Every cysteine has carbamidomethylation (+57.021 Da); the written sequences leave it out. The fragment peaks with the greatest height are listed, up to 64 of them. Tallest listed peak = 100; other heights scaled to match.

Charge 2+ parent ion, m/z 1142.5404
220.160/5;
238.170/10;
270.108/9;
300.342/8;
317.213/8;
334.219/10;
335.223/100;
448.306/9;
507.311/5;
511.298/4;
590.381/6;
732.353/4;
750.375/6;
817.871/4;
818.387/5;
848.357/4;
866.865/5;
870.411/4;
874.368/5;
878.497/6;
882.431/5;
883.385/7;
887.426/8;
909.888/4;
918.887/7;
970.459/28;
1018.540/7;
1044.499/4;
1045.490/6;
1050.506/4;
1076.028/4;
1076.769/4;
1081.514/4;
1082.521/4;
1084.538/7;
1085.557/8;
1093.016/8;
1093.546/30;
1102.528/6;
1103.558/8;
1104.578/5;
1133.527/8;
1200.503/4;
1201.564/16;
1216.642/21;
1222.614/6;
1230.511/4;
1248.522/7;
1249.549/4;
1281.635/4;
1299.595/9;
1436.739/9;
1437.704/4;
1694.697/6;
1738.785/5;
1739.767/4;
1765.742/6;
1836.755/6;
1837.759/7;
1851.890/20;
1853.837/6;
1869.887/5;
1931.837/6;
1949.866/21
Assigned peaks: 238.170 y2+, 335.223 y3+, 448.306 y4+, 590.381 y6+, 1018.540 y10+, 1216.642 y12+, 1050.506 y19++, 750.375 b7+, 887.426 b8+, 1694.697 b15+, 1765.742 b16+, 883.385 b16++, 1836.755 b17+, 918.887 b17++, 1949.866 b18+, 220.160 y2-H2O+, 317.213 y3-H2O+, 1436.739 y14-H3PO4+, 732.353 b7-H2O+, 970.459 b9-H3PO4+, 1248.522 b11-H2O+, 874.368 b16-H2O++, 1738.785 b17-H3PO4+, 909.888 b17-H2O++, 1851.890 b18-H3PO4+, 1931.837 b18-H2O+, 1093.546 precursor-H3PO4++, 1133.527 precursor-H2O++, 1837.759 b17+ 13C
Likeliest peptide: SPSTTYLHT[+79.9663]PTPSEDAAIPSK[+4.0251]
Est. probability: 98%
Modifications: phosphorylation on T9 and a SILAC label on K21; Error: +2.3 ppm; Backbone bonds with an ion: 10 of 20; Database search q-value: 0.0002; Protein match: Chromatin assembly factor 1 subunit A (CHAF1A, Q13111); Residues: 775-795; Order taken from the database: S1-P2, S3-L7, P10-T11, P12-D15, S20-K21

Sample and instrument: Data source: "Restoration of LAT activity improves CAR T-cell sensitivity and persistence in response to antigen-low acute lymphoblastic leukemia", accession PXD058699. Species sampled: Homo sapiens. Protease for the digest: trypsin. The instrument in this experiment was Q Exactive HF-X; ions were fragmented by HCD.